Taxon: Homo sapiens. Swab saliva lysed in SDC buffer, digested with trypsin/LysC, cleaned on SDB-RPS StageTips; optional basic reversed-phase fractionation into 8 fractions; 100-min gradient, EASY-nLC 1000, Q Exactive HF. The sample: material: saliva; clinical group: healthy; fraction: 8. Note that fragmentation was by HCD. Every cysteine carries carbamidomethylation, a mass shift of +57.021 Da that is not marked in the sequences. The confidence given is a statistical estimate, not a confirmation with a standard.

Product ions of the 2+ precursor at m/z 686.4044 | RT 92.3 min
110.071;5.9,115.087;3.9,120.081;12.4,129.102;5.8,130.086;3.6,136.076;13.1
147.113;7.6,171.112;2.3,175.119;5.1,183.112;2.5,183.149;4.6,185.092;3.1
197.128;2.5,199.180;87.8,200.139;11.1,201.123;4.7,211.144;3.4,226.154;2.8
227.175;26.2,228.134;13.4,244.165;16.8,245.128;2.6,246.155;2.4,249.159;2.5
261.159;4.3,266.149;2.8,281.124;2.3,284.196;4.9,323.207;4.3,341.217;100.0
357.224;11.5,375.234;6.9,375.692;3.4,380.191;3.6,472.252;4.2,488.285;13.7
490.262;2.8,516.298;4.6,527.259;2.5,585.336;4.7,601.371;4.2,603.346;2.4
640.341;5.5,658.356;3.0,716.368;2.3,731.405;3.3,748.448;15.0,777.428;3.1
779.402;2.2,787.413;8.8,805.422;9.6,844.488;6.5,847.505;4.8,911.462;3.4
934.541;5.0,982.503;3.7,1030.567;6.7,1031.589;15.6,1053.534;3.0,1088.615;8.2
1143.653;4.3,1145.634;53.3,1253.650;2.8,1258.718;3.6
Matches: {"LLGGPSVFLFPPK": 0.99}
Chemical formula: C69H106N14O15; Theoretical neutral mass: 1370.7962 Da; Bond coverage: 11 of 12; Residues whose order the peaks leave open: V7-F8
Marked peaks: y1 = 147.11; y2 = 244.17; y4 = 488.29; y5 = 601.37; y7 = 847.51; y8 = 934.54; y9^2+ = 516.30; y10 = 1088.62; y11 = 1145.63; y12 = 1258.72; b2 = 227.18; b3 = 284.20; b4 = 341.22; b10 = 1031.59; y1-H2O = 129.10; y1-NH3 = 130.09; y2-H2O = 226.15; y6-NH3 = 731.41; b4-H2O = 323.21; a2 = 199.18; int. LG = 171.11; int. PS = 185.09; int. LGG = 228.13; int. FP = 245.13; int. FL = 261.16; imm. F = 120.08